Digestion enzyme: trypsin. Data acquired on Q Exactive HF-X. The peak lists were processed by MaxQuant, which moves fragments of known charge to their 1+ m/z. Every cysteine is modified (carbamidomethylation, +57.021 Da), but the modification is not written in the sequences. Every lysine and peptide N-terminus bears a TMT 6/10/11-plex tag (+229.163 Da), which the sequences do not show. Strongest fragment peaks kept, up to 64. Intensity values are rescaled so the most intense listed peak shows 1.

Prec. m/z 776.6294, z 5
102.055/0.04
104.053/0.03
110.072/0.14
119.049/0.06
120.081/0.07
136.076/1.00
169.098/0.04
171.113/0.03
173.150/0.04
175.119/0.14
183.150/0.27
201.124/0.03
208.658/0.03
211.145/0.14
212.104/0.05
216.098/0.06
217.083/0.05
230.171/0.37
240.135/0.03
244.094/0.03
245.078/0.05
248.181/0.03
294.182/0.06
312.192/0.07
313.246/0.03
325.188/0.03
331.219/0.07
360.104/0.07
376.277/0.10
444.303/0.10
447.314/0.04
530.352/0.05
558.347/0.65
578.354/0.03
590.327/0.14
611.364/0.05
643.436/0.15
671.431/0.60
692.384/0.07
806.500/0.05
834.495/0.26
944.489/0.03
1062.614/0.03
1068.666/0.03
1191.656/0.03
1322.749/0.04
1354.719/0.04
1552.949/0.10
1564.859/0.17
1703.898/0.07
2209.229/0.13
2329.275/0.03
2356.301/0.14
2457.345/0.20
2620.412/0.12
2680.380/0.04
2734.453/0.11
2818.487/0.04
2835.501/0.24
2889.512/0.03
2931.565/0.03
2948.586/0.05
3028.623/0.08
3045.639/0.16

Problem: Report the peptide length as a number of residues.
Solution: It contains 28 residues.

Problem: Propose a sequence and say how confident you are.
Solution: TINLYPLTNYTFGTKEPLYEKDSSVAAR (prob. 99%)

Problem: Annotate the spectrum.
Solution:
  102.055 immonium E
  120.081 immonium F
  136.076 immonium Y
  171.113 int. VA
  175.119 y_1
  183.150 int. PL-CO
  211.145 int. PL
  216.098 int. TN
  230.171 tag ion
  294.182 int. PLT-H2O
  312.192 int. PLT
  331.219 b_1
  444.303 b_2
  530.352 a_3
  558.347 b_3
  590.327 y_6
  643.436 a_4
  671.431 b_4
  806.500 a_5
  834.495 b_5
  1062.614 y_8
  1191.656 y_9
  1354.719 y_10
  1564.859 y_12
  2209.229 y_16
  2356.301 y_17
  2457.345 y_18
  2620.412 y_19
  2734.453 y_20
  2818.487 y_21-NH3
  2835.501 y_21
  2931.565 y_22-NH3
  2948.586 y_22
  3028.623 y_23-NH3
  3045.639 y_23

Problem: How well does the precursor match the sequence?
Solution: The calculated m/z is 776.6288, so the error is +0.8 ppm.